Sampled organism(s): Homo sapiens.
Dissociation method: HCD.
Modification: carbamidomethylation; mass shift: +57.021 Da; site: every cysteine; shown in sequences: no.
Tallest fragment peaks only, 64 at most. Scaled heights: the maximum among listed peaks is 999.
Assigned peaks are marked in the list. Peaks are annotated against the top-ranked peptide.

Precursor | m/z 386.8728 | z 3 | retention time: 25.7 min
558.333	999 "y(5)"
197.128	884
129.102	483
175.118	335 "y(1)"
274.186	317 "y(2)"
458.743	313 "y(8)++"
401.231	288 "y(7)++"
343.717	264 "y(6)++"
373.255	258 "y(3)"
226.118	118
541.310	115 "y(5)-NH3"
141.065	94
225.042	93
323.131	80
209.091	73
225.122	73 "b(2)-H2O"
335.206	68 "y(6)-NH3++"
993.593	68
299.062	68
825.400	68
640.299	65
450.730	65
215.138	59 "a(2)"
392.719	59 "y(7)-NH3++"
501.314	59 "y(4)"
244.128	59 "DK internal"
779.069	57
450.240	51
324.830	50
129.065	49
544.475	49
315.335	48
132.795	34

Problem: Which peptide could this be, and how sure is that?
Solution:
1) ELDDKGQVVR, probability 0.99